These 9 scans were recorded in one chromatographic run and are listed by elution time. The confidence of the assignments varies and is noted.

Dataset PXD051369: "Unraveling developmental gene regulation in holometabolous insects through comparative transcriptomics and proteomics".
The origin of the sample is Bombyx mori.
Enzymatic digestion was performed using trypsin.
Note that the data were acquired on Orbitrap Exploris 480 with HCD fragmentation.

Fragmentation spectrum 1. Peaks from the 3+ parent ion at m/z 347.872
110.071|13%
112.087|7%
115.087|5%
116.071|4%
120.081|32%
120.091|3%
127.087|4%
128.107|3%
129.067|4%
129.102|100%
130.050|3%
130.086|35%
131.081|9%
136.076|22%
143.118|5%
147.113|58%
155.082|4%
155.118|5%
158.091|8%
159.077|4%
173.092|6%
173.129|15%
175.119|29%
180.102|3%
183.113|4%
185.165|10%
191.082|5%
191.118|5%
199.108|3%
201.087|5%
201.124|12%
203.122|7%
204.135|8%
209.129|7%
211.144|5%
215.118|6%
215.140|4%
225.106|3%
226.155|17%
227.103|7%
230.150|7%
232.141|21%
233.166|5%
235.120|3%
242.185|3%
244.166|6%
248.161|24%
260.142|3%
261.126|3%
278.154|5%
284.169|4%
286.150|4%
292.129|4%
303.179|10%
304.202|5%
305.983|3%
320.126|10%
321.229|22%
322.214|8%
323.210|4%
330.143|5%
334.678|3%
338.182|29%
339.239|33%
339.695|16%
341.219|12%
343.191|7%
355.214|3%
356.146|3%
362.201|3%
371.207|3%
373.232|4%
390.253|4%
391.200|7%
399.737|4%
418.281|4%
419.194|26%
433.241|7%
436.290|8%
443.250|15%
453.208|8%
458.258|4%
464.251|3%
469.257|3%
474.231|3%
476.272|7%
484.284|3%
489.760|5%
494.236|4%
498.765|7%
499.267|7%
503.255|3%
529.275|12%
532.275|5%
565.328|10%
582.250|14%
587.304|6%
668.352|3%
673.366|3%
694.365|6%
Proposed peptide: KPLPEEVTK picked at isotope +1, 99%
Calculated monoisotopic mass: 1039.5914 Da; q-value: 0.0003; Residues whose order the peaks leave open: K1-P2, E6-V7
Annotated peaks:
147.113: y1
248.161: y2
476.272: y4
226.155: b2
339.239: b3
436.290: b4
565.328: b5
129.102: y1-H2O
130.086: y1-NH3
230.150: y2-H2O
116.071: y2-NH3++
458.258: y4-H2O
587.304: y5-H2O
209.129: b2-NH3
321.229: b3-H2O
322.214: b3-NH3
418.281: b4-H2O
356.146: internal PEE

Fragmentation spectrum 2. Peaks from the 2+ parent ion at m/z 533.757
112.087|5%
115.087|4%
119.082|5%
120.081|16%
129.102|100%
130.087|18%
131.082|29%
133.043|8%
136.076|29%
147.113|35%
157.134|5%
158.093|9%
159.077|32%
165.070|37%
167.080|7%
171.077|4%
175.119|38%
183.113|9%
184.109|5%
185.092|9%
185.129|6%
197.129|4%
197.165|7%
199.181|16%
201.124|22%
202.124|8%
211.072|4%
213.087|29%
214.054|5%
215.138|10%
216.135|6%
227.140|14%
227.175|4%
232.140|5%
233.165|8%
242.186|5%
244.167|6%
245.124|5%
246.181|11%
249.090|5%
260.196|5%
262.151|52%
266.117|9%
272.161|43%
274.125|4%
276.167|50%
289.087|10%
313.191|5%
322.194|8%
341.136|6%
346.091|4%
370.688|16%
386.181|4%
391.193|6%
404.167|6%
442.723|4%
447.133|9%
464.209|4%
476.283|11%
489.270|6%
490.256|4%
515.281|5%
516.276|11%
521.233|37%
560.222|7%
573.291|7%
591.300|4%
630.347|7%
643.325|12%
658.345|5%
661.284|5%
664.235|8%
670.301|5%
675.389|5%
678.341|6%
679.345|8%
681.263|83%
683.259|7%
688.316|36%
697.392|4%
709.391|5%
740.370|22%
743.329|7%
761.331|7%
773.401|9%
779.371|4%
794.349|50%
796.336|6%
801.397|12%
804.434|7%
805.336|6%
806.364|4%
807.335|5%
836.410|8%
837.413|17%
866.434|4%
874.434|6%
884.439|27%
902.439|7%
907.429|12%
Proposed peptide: SALLC[Carbamidomethyl]GSDSR picked at isotope +1, 99%
Calculated monoisotopic mass: 1064.4921 Da; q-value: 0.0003; Residues whose order the peaks leave open: S1-A2, S7-D8
Annotated peaks:
175.119: y1
262.151: y2
464.209: y4
521.233: y5
681.263: y6
341.136: y6++
794.349: y7
907.429: y8
159.077: b2
272.161: b3
158.093: y1-NH3
245.124: y2-NH3
664.235: y6-NH3
131.082: a2
244.167: a3
112.087: imm(R-NH3)
133.043: imm(C(cam))

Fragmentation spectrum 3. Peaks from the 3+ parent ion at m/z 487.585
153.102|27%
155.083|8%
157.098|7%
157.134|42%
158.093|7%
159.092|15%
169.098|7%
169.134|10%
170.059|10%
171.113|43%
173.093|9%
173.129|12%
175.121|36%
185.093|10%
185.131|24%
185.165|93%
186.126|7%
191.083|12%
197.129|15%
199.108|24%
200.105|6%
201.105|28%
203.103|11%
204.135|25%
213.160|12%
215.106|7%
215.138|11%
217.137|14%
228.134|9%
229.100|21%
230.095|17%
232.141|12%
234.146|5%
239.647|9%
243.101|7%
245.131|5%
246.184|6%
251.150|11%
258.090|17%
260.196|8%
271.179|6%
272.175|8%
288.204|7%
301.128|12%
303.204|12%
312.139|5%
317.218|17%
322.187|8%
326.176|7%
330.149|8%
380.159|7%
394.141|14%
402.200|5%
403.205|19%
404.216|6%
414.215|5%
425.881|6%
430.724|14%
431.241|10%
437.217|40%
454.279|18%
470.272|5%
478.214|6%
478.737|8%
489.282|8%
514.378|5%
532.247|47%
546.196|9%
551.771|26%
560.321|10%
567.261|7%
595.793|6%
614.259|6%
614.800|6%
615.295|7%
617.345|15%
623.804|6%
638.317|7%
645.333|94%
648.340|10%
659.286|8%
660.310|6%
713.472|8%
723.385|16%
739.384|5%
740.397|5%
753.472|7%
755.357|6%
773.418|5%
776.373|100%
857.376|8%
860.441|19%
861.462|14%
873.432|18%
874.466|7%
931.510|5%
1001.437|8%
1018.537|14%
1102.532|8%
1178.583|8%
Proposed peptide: IAPC[Carbamidomethyl]SSNLYHLGK picked at isotope +1, 90%
Calculated monoisotopic mass: 1458.7289 Da; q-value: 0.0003; Residues whose order the peaks leave open: I1-A2, S6-L8, G12-K13
Annotated peaks:
204.135: y2
317.218: y3
454.279: y4
617.345: y5
931.510: y8
1018.537: y9
1178.583: y10
638.317: y11++
425.881: y11+++
185.131: b2
186.126: y2-H2O
157.134: a2

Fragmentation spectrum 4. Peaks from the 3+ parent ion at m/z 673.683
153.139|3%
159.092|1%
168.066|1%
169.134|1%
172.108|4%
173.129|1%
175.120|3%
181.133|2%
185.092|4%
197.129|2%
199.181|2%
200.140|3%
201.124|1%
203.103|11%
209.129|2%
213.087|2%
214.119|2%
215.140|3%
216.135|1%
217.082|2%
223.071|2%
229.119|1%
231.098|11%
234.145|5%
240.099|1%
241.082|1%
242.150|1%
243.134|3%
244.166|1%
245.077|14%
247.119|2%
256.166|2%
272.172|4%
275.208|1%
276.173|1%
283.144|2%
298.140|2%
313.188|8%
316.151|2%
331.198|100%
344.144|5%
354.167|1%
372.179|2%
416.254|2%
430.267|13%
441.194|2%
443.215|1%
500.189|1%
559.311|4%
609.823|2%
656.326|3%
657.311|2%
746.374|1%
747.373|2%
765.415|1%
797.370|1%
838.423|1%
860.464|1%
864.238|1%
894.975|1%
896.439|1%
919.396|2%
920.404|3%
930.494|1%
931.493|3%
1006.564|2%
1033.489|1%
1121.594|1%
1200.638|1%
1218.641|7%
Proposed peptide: TEIEEAKPN[Deamidated]GALDEVFKK, 90%
Calculated monoisotopic mass: 2018.0208 Da; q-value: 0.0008; Residues whose order the peaks leave open: T1-E2, I3-K7, G10-L12, D13-F16
Annotated peaks:
275.208: y2
765.415: y6
1006.564: y9
1121.594: y10
1218.641: y11
609.823: y11++
894.975: y16++
231.098: b2
1200.638: y11-H2O
213.087: b2-H2O
203.103: a2

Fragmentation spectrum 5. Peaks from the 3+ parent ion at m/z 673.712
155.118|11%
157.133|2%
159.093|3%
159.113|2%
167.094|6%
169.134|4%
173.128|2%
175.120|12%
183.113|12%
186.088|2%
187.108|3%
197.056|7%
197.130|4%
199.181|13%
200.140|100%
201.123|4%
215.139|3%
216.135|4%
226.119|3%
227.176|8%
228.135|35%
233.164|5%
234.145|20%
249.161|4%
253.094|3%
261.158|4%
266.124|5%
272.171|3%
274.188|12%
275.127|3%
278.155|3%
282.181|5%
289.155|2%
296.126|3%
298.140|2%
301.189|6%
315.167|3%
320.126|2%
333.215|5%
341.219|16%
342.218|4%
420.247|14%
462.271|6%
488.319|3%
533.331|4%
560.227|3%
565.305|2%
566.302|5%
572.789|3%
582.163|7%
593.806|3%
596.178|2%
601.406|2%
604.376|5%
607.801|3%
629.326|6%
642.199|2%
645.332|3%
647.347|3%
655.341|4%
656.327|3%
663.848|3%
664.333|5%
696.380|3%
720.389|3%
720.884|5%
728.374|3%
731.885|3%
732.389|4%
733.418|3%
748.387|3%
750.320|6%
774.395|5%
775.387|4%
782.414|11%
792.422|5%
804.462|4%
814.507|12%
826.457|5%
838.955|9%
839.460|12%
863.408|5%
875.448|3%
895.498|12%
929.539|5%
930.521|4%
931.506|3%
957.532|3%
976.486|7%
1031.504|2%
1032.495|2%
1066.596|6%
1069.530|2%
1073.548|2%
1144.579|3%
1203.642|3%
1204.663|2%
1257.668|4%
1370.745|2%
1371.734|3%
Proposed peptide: NILLTASTHHDPIAISVSK picked at isotope +2, 99%
Calculated monoisotopic mass: 2016.1004 Da; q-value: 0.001; Residues whose order the peaks leave open: N1-I2, S7-T8, P12-I13, S18-K19
Annotated peaks:
234.145: y2
333.215: y3
420.247: y4
533.331: y5
604.376: y6
814.507: y8
929.539: y9
1066.596: y10
1203.642: y11
696.380: y13++
731.885: y14++
782.414: y15++
838.955: y16++
895.498: y17++
228.135: b2
341.219: b3
216.135: y2-H2O
593.806: b11-NH3++
200.140: a2
159.113: internal SV-CO
173.128: internal IS-CO
183.113: internal IS-H2O
187.108: internal SV
197.130: internal LT-H2O
199.181: internal IL-CO
201.123: internal IS
215.139: internal LT
227.176: internal IL
253.094: internal HD
275.127: internal HH
282.181: internal PIA
732.389: y14++ M+1
839.460: y16++ M+1

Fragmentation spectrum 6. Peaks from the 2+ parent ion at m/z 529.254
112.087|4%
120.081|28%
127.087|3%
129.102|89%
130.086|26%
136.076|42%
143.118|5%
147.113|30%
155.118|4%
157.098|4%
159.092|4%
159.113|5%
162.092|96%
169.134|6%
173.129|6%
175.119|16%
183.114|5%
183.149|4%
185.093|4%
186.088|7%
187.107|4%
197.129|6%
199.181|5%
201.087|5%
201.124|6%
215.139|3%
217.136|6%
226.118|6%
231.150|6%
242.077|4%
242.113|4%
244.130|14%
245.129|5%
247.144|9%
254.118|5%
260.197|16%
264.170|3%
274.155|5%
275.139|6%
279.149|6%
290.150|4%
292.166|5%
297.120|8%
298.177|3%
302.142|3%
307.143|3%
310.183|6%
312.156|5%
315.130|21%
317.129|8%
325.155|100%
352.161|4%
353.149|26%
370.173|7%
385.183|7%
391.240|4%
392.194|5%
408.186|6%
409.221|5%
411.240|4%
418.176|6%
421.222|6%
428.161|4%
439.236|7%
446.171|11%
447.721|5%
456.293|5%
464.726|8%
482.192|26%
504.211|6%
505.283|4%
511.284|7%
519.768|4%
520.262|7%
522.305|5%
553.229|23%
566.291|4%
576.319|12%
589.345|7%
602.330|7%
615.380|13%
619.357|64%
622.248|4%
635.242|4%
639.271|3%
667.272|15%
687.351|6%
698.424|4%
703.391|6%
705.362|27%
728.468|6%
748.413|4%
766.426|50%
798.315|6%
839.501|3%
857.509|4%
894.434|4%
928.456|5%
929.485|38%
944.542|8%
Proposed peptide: no confident match

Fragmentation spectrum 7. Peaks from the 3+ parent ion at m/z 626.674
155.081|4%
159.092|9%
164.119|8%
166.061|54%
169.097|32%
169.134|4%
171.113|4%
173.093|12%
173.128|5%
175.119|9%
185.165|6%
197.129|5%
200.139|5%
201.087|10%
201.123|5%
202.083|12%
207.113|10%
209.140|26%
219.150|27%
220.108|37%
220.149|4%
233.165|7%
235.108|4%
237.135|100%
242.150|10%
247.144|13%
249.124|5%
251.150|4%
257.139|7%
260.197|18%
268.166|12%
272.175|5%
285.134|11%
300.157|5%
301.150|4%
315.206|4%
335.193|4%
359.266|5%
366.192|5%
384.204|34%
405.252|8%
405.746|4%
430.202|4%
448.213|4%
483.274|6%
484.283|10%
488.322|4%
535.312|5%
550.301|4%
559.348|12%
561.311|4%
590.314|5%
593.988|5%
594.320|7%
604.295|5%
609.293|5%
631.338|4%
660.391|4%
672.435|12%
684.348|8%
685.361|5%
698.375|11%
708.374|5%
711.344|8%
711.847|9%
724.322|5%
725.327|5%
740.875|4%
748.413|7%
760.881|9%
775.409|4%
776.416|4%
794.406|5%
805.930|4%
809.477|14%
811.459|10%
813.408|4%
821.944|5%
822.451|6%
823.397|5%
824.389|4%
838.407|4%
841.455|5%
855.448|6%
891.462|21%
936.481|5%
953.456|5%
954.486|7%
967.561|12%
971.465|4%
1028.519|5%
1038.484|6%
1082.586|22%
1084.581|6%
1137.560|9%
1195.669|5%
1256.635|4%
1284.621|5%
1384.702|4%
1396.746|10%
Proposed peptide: PAVLQIEVHPYLNQEK, 80%
Annotated peaks:
631.338: y5
794.406: y6
891.462: y7
1028.519: y8
1256.635: y10
685.361: y11++
805.930: y13++
169.097: b2
268.166: b3
740.875: y12-NH3++

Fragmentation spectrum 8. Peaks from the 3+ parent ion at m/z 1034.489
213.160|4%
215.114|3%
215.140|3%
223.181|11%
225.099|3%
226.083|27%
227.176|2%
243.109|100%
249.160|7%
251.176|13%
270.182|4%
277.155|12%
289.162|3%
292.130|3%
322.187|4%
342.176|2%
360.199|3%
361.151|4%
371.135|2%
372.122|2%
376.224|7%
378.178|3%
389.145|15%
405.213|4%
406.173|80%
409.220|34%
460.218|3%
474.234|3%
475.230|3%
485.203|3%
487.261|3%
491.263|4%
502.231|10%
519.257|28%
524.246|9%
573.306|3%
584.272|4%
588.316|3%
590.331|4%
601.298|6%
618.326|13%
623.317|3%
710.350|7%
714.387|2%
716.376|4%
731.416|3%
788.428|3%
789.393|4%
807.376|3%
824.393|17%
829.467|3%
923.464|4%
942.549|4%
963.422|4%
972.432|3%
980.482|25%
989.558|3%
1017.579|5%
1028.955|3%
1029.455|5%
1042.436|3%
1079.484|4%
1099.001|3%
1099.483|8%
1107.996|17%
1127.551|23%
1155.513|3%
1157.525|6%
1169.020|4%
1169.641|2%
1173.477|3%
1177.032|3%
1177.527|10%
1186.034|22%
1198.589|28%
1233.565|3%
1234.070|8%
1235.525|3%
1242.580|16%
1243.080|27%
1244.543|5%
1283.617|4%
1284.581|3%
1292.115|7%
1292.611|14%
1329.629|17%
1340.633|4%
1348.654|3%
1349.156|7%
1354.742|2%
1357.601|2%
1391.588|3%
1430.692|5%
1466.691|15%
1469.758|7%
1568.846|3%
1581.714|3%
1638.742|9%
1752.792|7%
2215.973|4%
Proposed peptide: NQYLVLGVGTNW[Trp->Kynurenin]NGDHMAFGVNSVDSFR, 85%
Calculated monoisotopic mass: 3100.4461 Da; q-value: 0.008; Residues whose order the peaks leave open: N1-Q2, N11-W12, F27-R28
Annotated peaks:
322.187: y2
409.220: y3
524.246: y4
623.317: y5
710.350: y6
824.393: y7
923.464: y8
980.482: y9
1127.551: y10
1198.589: y11
1329.629: y12
1466.691: y13
1581.714: y14
1638.742: y15
1752.792: y16
1028.955: y18++
1079.484: y19++
1107.996: y20++
1157.525: y21++
1186.034: y22++
1242.580: y23++
1292.115: y24++
1348.654: y25++
243.109: b2
406.173: b3
519.257: b4
618.326: b5
731.416: b6
788.428: b7
807.376: y7-NH3
963.422: y17-NH3++
1099.483: y20-NH3++
1177.032: y22-H2O++
1177.527: y22-NH3++
1233.565: y23-H2O++
1234.070: y23-NH3++
225.099: b2-H2O
226.083: b2-NH3
389.145: b3-NH3
502.231: b4-NH3
601.298: b5-NH3
714.387: b6-NH3
215.114: a2
378.178: a3
491.263: a4
590.331: a5
213.160: internal LV
249.160: internal YL-CO
270.182: internal VLG
277.155: internal YL
292.130: internal QY
376.224: internal YLV
405.213: internal QYL
1029.455: y18++ M+1
1243.080: y23++ M+1
1292.611: y24++ M+1
1349.156: y25++ M+1

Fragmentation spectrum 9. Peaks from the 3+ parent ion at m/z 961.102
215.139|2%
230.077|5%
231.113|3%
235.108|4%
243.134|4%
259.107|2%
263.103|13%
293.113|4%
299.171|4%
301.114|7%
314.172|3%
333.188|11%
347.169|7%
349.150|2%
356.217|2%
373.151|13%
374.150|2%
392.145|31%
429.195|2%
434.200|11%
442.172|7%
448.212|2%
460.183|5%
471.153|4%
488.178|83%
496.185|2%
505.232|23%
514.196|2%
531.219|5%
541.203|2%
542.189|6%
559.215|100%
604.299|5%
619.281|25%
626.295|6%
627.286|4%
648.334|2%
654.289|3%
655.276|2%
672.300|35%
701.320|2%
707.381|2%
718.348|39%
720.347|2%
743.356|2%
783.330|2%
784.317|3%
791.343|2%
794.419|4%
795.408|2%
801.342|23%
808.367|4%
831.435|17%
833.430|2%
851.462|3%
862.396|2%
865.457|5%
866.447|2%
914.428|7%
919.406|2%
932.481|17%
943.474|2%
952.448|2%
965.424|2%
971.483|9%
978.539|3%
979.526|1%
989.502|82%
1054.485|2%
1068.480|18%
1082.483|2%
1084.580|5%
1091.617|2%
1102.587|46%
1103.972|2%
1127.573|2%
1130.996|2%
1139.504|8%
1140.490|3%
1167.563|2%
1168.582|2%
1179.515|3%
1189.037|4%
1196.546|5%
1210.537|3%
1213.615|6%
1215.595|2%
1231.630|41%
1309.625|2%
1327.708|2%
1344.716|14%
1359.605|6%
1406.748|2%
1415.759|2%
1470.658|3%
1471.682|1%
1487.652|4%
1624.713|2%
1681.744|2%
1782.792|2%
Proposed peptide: [Formyl]-AYELVANYFTGHQYQPYC[Carbamidomethyl]SIDGTR, 80%
Annotated peaks:
333.188: y3
448.212: y4
648.334: y6
808.367: y7
1068.480: y9
1196.546: y10
1359.605: y11
1487.652: y12
1624.713: y13
1681.744: y14
1782.792: y15
965.424: y16++
1103.972: y18++
1139.504: y19++
1189.037: y20++
263.103: b2
392.145: b3
505.232: b4
604.299: b5
952.448: b8
791.343: y7-NH3
1179.515: y10-NH3
1130.996: y19-NH3++
1082.483: b9-NH3
235.108: a2